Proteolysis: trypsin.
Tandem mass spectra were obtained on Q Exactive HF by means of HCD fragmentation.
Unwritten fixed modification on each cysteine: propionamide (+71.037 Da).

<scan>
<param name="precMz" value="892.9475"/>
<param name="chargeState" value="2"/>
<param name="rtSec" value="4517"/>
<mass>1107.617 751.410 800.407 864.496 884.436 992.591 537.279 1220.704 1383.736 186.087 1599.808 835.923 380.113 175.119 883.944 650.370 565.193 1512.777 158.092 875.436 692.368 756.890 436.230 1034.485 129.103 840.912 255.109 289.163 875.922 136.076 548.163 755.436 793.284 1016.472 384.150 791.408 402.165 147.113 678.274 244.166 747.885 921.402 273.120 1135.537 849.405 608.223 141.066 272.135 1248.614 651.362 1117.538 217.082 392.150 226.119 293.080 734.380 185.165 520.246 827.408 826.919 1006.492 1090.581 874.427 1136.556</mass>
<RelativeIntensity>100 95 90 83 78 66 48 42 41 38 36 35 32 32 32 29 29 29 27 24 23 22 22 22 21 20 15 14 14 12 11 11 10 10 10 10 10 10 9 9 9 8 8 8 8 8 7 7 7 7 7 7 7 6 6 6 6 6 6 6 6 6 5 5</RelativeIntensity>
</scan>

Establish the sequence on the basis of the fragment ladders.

Precursor: m/z 892.9475; charge: 2+; neutral mass: 1783.880 Da.

y series read C-terminus first; origin at water plus a proton (19.018):
y1 175.119: +156.101 = R
y2 289.163: +114.044 = N
y3 436.230: +147.067 = F
y4 537.279: +101.049 = T
y5 650.370: +113.091 = L/I
y6 751.410: +101.040 = T
y7 864.496: +113.086 = L/I
y8 992.591: +128.095 = K
y9 1107.617: +115.026 = D
y10 1220.704: +113.087 = L/I
y11 1383.736: +163.032 = M(+31.99)
y12 1512.777: +129.041 = E
y13 1599.808: +87.031 = S
Subtracting the last y ion from MH+: 185.08 = a gap that fits A + N, or G + Q (order open)

Series: b; read from: N-terminus; start: a proton (1.007):
b2 186.087: +185.080 = a gap that fits A + N, or G + Q (order open)
b3 273.120: +87.033 = S
b4 402.165: +129.045 = E
b5 565.193: +163.028 = M(+31.99)
b6 678.274: +113.081 = L/I
b8 921.402: +243.128 = a gap that fits D + K, or R + S (order open)
b9 1034.485: +113.083 = L/I
b10 1135.537: +101.052 = T
b11 1248.614: +113.077 = L/I

Result: {185.080}SEM[+31.9898]LDKLTLTFNR, incomplete where a mass is shown. L = Leu or Ile.

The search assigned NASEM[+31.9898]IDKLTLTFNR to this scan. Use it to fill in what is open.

185.080 = NA (calculated 185.080)
The peptide's calculated mass is 1783.877 Da.

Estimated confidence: 90%
What each peak is:
- a2, 158.092
- y1, 175.119
- b2, 186.087
- internal-SE, 217.082
- b3-H2O, 255.109
- y2-NH3, 272.135
- b3, 273.120
- y2, 289.163
- internal-EM[+31.9898], 293.080
- internal-SEM[+31.9898], 380.113
- b4-H2O, 384.150
- internal-M[+31.9898]ID, 392.150
- b4, 402.165
- y3, 436.230
- y4-NH3, 520.246
- y4, 537.279
- b5-NH3, 548.163
- b5, 565.193
- y5, 650.370
- b6, 678.274
- y11^2, 692.368
- y6-NH3, 734.380
- y12-H2O^2, 747.885
- y6, 751.410
- y12^2, 756.890
- y13-H2O^2, 791.408
- y13^2, 800.407
- y14-H2O^2, 826.919
- y14-NH3^2, 827.408
- y14^2, 835.923
- y7, 864.496
- parent-H2O^2, 883.944
- parent-NH3^2, 884.436
- b8, 921.402
- y8, 992.591
- a9, 1006.492
- b9-H2O, 1016.472
- b9, 1034.485
- y9-NH3, 1090.581
- y9, 1107.617
- b10, 1135.537
- y10, 1220.704
- b11, 1248.614
- y11, 1383.736
- y12, 1512.777
- y13, 1599.808